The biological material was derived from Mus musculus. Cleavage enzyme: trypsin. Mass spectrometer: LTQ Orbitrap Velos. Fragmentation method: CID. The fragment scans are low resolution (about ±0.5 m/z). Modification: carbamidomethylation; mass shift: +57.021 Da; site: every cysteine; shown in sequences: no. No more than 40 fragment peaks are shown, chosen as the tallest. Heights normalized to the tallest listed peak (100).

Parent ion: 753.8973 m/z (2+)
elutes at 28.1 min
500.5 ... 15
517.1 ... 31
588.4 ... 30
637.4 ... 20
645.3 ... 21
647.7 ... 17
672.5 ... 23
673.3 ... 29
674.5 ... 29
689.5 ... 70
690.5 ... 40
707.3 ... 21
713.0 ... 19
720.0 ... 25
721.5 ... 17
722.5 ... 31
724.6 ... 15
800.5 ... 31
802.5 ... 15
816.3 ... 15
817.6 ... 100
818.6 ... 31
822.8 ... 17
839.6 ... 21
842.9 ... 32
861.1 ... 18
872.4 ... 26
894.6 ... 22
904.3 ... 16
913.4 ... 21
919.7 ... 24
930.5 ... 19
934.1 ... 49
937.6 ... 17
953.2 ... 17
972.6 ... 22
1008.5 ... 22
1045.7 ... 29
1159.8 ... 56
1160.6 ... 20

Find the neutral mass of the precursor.
Subtract 1.00728 from the m/z and multiply the result by 2: 1505.780 Da.

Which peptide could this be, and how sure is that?
TFVDNIQTAFNTK[+8.0142]
Est. probability: 99%

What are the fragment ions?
{"y5": 588.4, "b6-H2O or y6-NH3": 672.5, "y6": 689.5, "y7": 817.6, "b8": 919.7, "y8": 930.5, "b9-H2O": 972.6, "y10": 1159.8, "y10 isotope": 1160.6}

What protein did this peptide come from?
Integrator complex subunit 1 (Ints1, Q6P4S8), residues 248 to 260.

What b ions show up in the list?
b8.